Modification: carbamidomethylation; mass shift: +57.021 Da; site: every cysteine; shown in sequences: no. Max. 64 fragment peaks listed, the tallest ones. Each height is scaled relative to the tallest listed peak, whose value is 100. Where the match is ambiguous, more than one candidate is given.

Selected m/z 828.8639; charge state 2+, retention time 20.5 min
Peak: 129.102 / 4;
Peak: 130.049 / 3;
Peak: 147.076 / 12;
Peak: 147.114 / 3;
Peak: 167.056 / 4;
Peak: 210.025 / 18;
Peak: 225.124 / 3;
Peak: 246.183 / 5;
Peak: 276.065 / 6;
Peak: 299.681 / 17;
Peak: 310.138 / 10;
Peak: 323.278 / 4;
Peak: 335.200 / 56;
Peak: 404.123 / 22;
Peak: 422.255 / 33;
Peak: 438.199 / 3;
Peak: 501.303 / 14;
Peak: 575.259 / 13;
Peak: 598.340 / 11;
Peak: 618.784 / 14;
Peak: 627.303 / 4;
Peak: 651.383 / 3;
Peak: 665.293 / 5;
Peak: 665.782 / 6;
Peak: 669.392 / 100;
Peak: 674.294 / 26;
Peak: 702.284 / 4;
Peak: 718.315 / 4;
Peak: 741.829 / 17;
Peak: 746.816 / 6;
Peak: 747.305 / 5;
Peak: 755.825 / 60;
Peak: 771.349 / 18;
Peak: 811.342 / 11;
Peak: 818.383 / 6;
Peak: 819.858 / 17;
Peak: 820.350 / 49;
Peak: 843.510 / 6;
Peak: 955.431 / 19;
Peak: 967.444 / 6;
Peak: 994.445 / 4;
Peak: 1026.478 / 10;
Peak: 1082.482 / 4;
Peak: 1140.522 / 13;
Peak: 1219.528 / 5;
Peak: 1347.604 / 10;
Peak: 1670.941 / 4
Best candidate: DCQLNAHKDHQYQ, secure
Mods: only the fixed ones; Error: +1.3 ppm; Backbone bonds with an ion: 12 of 12; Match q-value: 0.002; Protein: Transcription intermediary factor 1-beta (TRIM28, Q13263); Species: Homo sapiens; Measured neutral mass: 1655.713 Da; Residues whose order the peaks leave open: none
Fragment annotation:
Peak: 129.102 / 4 <?>;
Peak: 130.049 / 3 <y1-NH3>;
Peak: 147.076 / 12 <y1>;
Peak: 147.114 / 3 <?>;
Peak: 167.056 / 4 <?>;
Peak: 210.025 / 18 <?>;
Peak: 225.124 / 3 <?>;
Peak: 246.183 / 5 <?>;
Peak: 276.065 / 6 <b2>;
Peak: 299.681 / 17 <?>;
Peak: 310.138 / 10 <y2>;
Peak: 323.278 / 4 <?>;
Peak: 335.200 / 56 <?>;
Peak: 404.123 / 22 <b3>;
Peak: 422.255 / 33 <?>;
Peak: 438.199 / 3 <y3>;
Peak: 501.303 / 14 <?>;
Peak: 575.259 / 13 <y4>;
Peak: 598.340 / 11 <?>;
Peak: 618.784 / 14 <y10-NH3++>;
Peak: 627.303 / 4 <y10++>;
Peak: 651.383 / 3 <?>;
Peak: 665.293 / 5 <b11-H2O++>;
Peak: 665.782 / 6 <b11-NH3++>;
Peak: 669.392 / 100 <?>;
Peak: 674.294 / 26 <b11++>;
Peak: 702.284 / 4 <b6>;
Peak: 718.315 / 4 <?>;
Peak: 741.829 / 17 <?>;
Peak: 746.816 / 6 <b12-H2O++>;
Peak: 747.305 / 5 <b12-NH3++>;
Peak: 755.825 / 60 <b12++>;
Peak: 771.349 / 18 <y12++>;
Peak: 811.342 / 11 <?>;
Peak: 818.383 / 6 <y6>;
Peak: 819.858 / 17 <p-H2O++>;
Peak: 820.350 / 49 <p-NH3++>;
Peak: 843.510 / 6 <?>;
Peak: 955.431 / 19 <y7>;
Peak: 967.444 / 6 <b8>;
Peak: 994.445 / 4 <?>;
Peak: 1026.478 / 10 <y8>;
Peak: 1082.482 / 4 <b9>;
Peak: 1140.522 / 13 <y9>;
Peak: 1219.528 / 5 <b10>;
Peak: 1347.604 / 10 <b11>;
Peak: 1670.941 / 4 <?>

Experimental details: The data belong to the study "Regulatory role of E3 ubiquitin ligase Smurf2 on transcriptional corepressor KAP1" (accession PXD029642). This one is from Homo sapiens. The sample: strain: HEK293T; material: cells; genotype: FLAG-KAP1 overexpression. Protease used: trypsin. Recorded with HCD fragmentation (instrument: Q Exactive).